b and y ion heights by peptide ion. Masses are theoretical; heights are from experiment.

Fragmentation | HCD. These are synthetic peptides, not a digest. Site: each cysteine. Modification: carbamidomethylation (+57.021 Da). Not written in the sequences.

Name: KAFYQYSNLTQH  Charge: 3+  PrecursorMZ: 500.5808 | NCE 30
156.0768 999 y(1)
200.1394 96 b(2)
249.6372 23 y(4)^2
284.1353 142 y(2)
319.6685 136 b(5)^2
347.2078 143 b(3)
385.1830 454 y(3)
431.7063 18 y(7)^2
444.7162 57 b(7)^2
498.2671 272 y(4)
510.2711 336 b(4)
612.3100 331 y(5)
638.3297 533 b(5)
699.3420 341 y(6)
801.3930 180 b(6)
862.4053 104 y(7)
888.4250 44 b(7)
1002.4680 79 b(8)

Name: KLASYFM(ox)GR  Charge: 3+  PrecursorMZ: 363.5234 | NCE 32
175.1190 999 y(1)
232.1404 853 y(2)
242.1863 167 b(2)
263.6258 85 y(4)^2
313.2234 111 b(3)
379.1758 817 y(3)
400.2554 169 b(4)
526.2442 337 y(4)
563.3188 313 b(5)
710.3872 46 b(6)

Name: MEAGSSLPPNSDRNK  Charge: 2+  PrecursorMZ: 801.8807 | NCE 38
147.1128 173 y(1)
261.0904 313 b(2)
415.7094 145 y(7)^2
417.2568 220 y(3)
464.2358 271 y(8)^2
830.4115 137 y(7)
927.4643 999 y(8)
984.4455 327 b(10)
1040.5483 160 y(9)

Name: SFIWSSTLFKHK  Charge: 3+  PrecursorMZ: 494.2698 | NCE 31
147.1128 233 y(1)
235.1077 834 b(2)
284.1717 273 y(2)
336.7132 13 y(5)^2
348.1918 84 b(3)
412.2667 110 y(3)
430.7531 71 y(7)^2
474.2691 384 y(8)^2
534.2711 32 b(4)
567.3087 999 y(9)^2
623.8508 662 y(10)^2
672.4191 101 y(5)
697.3850 36 y(11)^2
773.4669 112 y(6)
860.4988 249 y(7)
947.5309 799 y(8)
1133.6102 80 y(9)

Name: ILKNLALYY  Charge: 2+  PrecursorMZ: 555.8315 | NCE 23
182.0812 536 y(1)
227.1754 159 b(2)
327.2209 18 b(6)^2
345.1445 898 y(2)
355.2704 12 b(3)
383.7629 83 b(7)^2
458.2286 76 y(3)
465.2946 220 b(8)^2
469.3133 22 b(4)
499.2895 8 y(8)^2
529.2657 41 y(4)
582.3973 89 b(5)
642.3497 5 y(5)
653.4344 228 b(6)
756.3926 11 y(6)
766.5186 999 b(7)
884.4876 366 y(7)
929.5818 429 b(8)
997.5717 97 y(8)

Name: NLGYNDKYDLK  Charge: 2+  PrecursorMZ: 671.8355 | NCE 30
147.1128 249 y(1)
228.1343 515 b(2)
260.1969 729 y(2)
285.1557 184 b(3)
375.2238 69 y(3)
448.2191 43 b(4)
448.2296 43 y(7)^2
529.7613 57 y(8)^2
538.2871 88 y(4)
558.2720 497 y(9)^2
562.2620 13 b(5)
614.8140 306 y(10)^2
666.3821 135 y(5)
677.2889 28 b(6)
781.4091 84 y(6)
895.4520 227 y(7)
968.4472 37 b(8)
1058.5153 186 y(8)
1083.4741 414 b(9)
1115.5367 999 y(9)
1196.5582 85 b(10)
1228.6208 15 y(10)

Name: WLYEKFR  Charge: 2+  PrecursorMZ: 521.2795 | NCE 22
175.1190 30 y(1)
300.1707 379 b(2)
322.1874 59 y(2)
371.6978 168 y(5)^2
428.2398 139 y(6)^2
450.2823 88 y(3)
463.2340 48 b(3)
579.3250 152 y(4)
592.2766 36 b(4)
720.3715 14 b(5)
742.3882 999 y(5)
855.4723 160 y(6)

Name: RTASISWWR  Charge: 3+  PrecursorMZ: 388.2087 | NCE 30
175.1190 282 y(1)
258.1561 41 b(2)
274.1424 10 y(3)^2
308.6743 26 b(6)^2
317.6584 22 y(4)^2
329.1932 131 b(3)
361.1983 539 y(2)
416.2252 999 b(4)
529.3093 295 b(5)
547.2776 445 y(3)
616.3413 96 b(6)
634.3096 771 y(4)
747.3937 22 y(5)

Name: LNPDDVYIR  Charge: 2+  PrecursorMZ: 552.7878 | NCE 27
175.1190 25 y(1)
228.1343 283 b(2)
288.2030 16 y(2)
439.2243 999 y(7)^2
451.2664 66 y(3)
496.2458 52 y(8)^2
550.3348 56 y(4)
665.3617 97 y(5)
780.3887 98 y(6)
877.4414 950 y(7)
991.4843 21 y(8)

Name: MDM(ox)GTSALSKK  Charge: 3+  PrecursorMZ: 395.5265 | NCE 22
147.1128 43 y(1)
238.1656 86 y(4)^2
247.0747 85 b(2)
273.6841 55 y(5)^2
275.2078 20 y(2)
317.2001 63 y(6)^2
362.2398 205 y(3)
367.7240 6 y(7)^2
394.1101 33 b(3)
396.2347 74 y(8)^2
451.1316 10 b(4)
469.7524 303 y(9)^2
475.3239 245 y(4)
527.2659 999 y(10)^2
546.3610 98 y(5)
552.1793 31 b(5)
633.3930 85 y(6)
639.2113 41 b(6)
710.2484 59 b(7)
734.4407 10 y(7)
791.4622 75 y(8)
823.3325 5 b(8)

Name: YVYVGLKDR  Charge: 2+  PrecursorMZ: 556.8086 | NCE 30
175.1190 213 y(1)
263.1390 525 b(2)
290.1459 32 y(2)
294.6768 56 y(5)^2
344.2110 94 y(6)^2
418.2408 64 y(3)
425.7427 541 y(7)^2
426.2024 153 b(3)
475.2769 130 y(8)^2
525.2708 34 b(4)
531.3250 66 y(4)
588.3464 752 y(5)
687.4148 455 y(6)
850.4781 999 y(7)
938.4982 48 b(8)
949.5466 51 y(8)